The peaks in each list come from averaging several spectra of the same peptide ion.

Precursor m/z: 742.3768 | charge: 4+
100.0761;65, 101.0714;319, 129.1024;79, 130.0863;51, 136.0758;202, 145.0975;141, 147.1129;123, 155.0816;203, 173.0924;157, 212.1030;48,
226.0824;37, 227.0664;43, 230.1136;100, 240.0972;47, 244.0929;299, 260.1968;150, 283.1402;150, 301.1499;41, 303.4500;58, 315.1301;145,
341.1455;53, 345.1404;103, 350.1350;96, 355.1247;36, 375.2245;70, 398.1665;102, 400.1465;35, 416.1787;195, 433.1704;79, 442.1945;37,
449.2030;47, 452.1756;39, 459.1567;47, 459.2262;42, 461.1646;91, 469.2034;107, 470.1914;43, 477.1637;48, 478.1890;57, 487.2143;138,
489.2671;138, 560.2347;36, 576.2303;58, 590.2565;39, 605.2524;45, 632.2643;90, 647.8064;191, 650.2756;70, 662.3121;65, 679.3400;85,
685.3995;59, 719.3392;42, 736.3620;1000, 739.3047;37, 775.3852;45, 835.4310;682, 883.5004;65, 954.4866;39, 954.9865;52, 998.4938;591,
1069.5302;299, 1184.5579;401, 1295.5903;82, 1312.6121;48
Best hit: GDAAEVSSITKPGAEIHEYQPTPGDIKR
Confidence: 60%
Matched peaks: y6 at 685.3995; y8 at 883.5004; y17(2+) at 954.4866; b3 at 244.0929; b4 at 315.1301; b3-H2O at 226.0824; Imm-Q at 101.0714; Imm-Y at 136.0758; y17(2+) iso1 at 954.9865

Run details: The sample analysed here came from Escherichia coli. The spectra were recorded with HCD fragmentation.